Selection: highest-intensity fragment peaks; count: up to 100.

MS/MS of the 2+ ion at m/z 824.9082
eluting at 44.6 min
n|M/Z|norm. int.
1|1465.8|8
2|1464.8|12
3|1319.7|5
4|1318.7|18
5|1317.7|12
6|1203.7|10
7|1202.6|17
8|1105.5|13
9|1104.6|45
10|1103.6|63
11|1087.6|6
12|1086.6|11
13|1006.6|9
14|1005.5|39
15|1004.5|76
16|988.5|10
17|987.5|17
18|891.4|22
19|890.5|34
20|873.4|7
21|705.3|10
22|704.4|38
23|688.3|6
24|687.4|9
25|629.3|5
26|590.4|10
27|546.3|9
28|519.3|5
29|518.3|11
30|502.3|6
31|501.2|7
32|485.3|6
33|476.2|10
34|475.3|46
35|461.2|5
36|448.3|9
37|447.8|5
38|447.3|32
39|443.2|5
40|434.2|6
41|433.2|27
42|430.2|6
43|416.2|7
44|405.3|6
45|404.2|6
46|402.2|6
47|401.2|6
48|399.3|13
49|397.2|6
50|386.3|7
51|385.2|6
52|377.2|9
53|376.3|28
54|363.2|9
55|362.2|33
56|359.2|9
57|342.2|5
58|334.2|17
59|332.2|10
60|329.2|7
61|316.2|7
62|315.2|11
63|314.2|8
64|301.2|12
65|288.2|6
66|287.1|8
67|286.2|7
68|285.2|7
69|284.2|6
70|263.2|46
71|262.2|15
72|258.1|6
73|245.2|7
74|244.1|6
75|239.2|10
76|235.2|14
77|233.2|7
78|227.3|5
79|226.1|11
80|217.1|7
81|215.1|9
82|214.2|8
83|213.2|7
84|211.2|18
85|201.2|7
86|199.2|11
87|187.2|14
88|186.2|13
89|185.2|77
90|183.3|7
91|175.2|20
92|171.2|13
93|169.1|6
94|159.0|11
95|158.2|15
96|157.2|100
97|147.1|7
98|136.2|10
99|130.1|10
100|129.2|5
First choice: AIFDVVNWNDVNSR
ID confidence: 99%
Formula: C73H109N21O23; Error: +0.8 ppm; Share of listed intensity explained: 58%; Source protein: Superoxide dismutase (410082, A0A7M6UW24); Location: 198-211; Observed mass: 1647.802 Da
Interpreted peaks: 157.2 = a(2); 175.2 = y(1); 185.2 = b(2); 245.2 = y(2)-NH3; 262.2 = y(2); 314.2 = b(3)-H2O; 332.2 = b(3); 359.2 = y(3)-NH3; 376.3 = y(3); 377.2 = y(3) iso1; 430.2 = b(4)-NH3; 447.3 = b(4); 475.3 = y(4); 476.2 = y(4) iso1; 518.3 = a(5); 546.3 = b(5); 590.4 = y(5); 687.4 = y(6)-NH3; 704.4 = y(6); 705.3 = y(6) iso1; 873.4 = y(7)-NH3; 890.5 = y(7); 891.4 = y(7) iso1; 987.5 = y(8)-NH3; 988.5 = y(8)-NH3 iso1; 1004.5 = y(8); 1005.5 = y(8) iso1; 1086.6 = y(9)-NH3; 1087.6 = y(9)-NH3 iso1; 1103.6 = y(9); 1104.6 = y(9) iso1; 1202.6 = y(10); 1203.7 = y(10) iso1; 1317.7 = y(11); 1464.8 = y(12); 1465.8 = y(12) iso1

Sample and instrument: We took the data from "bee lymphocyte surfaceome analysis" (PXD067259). The sample was sourced from Apis mellifera. Conditions of this sample: material: hemocytes; extract: cell-surface tryptic shaving peptides. The proteins had been digested by trypsin. Mass spectrometer Orbitrap Exploris 240, fragmentation HCD. Expect fragment mass errors of up to 0.5 m/z.